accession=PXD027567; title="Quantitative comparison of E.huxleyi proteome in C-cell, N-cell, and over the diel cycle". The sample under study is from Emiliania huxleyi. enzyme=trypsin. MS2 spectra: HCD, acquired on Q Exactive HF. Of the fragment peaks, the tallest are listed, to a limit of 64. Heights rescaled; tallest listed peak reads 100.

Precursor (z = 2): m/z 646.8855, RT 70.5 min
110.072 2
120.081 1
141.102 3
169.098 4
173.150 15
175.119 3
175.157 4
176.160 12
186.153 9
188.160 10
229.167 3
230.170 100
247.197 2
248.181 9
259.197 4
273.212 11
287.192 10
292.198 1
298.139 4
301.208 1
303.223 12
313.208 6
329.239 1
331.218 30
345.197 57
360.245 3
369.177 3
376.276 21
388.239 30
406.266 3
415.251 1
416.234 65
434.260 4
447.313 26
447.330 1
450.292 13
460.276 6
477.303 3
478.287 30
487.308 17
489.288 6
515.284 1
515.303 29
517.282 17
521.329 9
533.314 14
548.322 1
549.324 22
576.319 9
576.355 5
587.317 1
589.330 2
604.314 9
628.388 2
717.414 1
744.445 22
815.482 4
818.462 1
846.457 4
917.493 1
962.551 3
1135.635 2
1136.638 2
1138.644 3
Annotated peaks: 376.276 [y(1)] | 447.313 [y(2)] | 576.355 [y(3)] | 744.445 [y(5)] | 815.482 [y(6)] | 962.551 [y(7)] | 331.218 [b(1)] | 478.287 [b(2)] | 549.324 [b(3)] | 717.414 [b(5)] | 846.457 [b(6)] | 917.493 [b(7)] | 460.276 [b(2)-H2O] | 303.223 [a(1)] | 450.292 [a(2)] | 521.329 [a(3)] | 818.462 [a(6)] | 298.139 [int PAE] | 369.177 [int APAE] | 120.081 [imm F] | 230.170 [whole tag]
Candidates:
#1 (+229.16)-TFAPAEAK(+229.16), probability 0.99
Elemental formula: C54[13C]8H99N11[15N]2O16
Bond coverage: 6 of 7
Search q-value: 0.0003
Neutral mass: 1291.756 Da
Order not shown by the fragments: P4-A5